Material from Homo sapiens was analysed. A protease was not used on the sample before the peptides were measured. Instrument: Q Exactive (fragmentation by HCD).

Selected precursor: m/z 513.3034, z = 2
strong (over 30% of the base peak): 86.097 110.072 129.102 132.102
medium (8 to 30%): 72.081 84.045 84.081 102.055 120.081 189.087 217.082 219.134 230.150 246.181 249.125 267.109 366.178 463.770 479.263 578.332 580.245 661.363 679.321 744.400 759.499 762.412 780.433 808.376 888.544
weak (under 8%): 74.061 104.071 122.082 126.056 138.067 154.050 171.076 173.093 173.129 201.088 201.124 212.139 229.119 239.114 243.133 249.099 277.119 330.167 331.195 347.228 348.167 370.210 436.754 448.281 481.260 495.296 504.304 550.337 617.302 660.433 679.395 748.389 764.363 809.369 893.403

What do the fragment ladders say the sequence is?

Given a precursor m/z of 513.3034 and a charge of 2+, the neutral mass equals 1024.592 Da.

y ions in order from the C-terminus, measured from water plus a proton (19.018):
y2 246.181: +227.163 = a mass that would fit K + V
y3 347.228: +101.047 = T
y4 448.281: +101.053 = T
y6 660.433: +212.152 = a mass that would fit L/I + V
y7 759.499: +99.066 = V
y8 888.544: +129.045 = E
Step from the final y ion to the whole peptide (MH+): 137.06 = H

b series, read from the N-terminus, starting from a proton (1.007):
b2 267.109: +266.102 = a mass that would fit E + H
b3 366.178: +99.069 = V
b4 479.263: +113.085 = L/I
b5 578.332: +99.069 = V
b7 780.433: +202.101 = a gap consistent with T + T
Last b ion to whole peptide (MH+, less water): 227.16 = a mass that would fit A + R, or K + V

These steps get as far as HEVLVTT[gap 227.163], leaving the gaps open. Read L as L or I.

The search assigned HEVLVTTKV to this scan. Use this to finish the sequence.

KV accounts for the 227.163 gap (calc. 227.163).
Peptide mass: 1024.592 Da (calculated).

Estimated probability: 99%
Annotation:
mz,ion
110.07,immonium H
86.10,immonium L/I
267.11,b(2)
578.33,b(5)
72.08,immonium V
102.06,immonium E
84.08,immonium K-NH3
246.18,y(2)
479.26,b(4)
759.50,y(7)
366.18,b(3)
661.36,b(6)-H2O
762.41,b(7)-H2O
780.43,b(7)
84.05,immonium E-H2O
888.54,y(8)
239.11,a(2)
74.06,immonium T
504.30,parent-H2O++
348.17,b(3)-H2O
347.23,y(3)
249.10,b(2)-H2O
550.34,a(5)
660.43,y(6)
448.28,y(4)